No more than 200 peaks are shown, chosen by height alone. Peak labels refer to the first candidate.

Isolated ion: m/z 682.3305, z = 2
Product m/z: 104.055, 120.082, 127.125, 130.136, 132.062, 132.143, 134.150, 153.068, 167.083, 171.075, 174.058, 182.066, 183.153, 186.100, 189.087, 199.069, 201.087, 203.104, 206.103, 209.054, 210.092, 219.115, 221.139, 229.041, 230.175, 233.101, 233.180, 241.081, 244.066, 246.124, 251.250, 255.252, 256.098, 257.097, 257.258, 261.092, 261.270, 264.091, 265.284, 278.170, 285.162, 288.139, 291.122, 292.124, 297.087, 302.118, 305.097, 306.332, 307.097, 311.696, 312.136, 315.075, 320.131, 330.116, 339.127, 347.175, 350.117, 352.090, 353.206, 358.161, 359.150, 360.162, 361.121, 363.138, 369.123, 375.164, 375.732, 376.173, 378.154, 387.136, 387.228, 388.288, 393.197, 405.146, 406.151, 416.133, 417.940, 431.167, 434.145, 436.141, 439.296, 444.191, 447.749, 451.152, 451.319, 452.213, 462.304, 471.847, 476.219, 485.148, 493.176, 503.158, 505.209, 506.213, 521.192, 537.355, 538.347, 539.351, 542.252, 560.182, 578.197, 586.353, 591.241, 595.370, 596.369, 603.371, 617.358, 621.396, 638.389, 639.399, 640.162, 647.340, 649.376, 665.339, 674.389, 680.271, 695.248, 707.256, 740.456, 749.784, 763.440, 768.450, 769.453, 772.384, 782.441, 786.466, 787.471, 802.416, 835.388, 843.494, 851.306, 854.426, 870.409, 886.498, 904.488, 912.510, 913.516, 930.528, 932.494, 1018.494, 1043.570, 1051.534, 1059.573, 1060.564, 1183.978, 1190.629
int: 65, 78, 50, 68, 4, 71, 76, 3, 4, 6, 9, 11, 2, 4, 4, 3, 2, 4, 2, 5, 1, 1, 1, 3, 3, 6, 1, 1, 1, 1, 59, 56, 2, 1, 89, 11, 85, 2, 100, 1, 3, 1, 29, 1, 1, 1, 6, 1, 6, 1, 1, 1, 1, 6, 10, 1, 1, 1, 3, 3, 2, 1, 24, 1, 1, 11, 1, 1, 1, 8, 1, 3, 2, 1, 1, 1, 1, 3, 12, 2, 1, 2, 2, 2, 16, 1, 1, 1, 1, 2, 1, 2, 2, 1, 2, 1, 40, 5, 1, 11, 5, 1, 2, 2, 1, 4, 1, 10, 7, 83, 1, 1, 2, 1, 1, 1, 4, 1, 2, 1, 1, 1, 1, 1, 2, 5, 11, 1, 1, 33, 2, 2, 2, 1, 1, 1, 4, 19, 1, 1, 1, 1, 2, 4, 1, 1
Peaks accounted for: Imm-M (104.055) | Imm-F (120.082) | tag reporter (127.125) | tag reporter (130.136) | tag reporter (132.143) | tag reporter (134.150) | b1 (174.058) | b2 (305.097) | int. MESG (405.146) | int. MESG isotope (406.151) | b3-H2O (416.133) | b3 (434.145) | y1 (451.319) | b4-H2O (503.158) | y2 (538.347) | y2 isotope (539.351) | b5-H2O (560.182) | b5 (578.197) | y3-H2O (621.396) | y3 (639.399) | b6-H2O (707.256) | y4-H2O (768.450) | y4-H2O isotope (769.453) | y4 (786.466) | y5 (843.494) | y6-H2O (912.510) | y6 (930.528) | y7 (1059.573)
Shortlist:
1. [+42.0106]-MMESGFTSK[+304.2071] | secure, 99%
Mods: acetylation on the N-terminus and a TMTpro tag on K9 | Elemental formula: C52[13C]7H95N11[15N]2O19S2 | Precursor error: -1.4 ppm | Explained intensity: 49% | Cleavages seen: 8 of 8 | From protein: Nicotinamide N-methyltransferase (Nnmt, G3I227) | Organism: Cricetulus griseus | Precursor neutral mass: 1362.646 Da

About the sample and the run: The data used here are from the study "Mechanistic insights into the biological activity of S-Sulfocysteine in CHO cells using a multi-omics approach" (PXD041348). Organism(s): Cricetulus griseus. Conditions of this sample: run type: fraction series; strain: CHO-K1 GS; material: cells; extract: tryptic peptides, high pH reversed-phase fraction; fraction: fraction 2. Peptides were generated by digestion with trypsin. For these measurements the instrument was timsTOF Pro.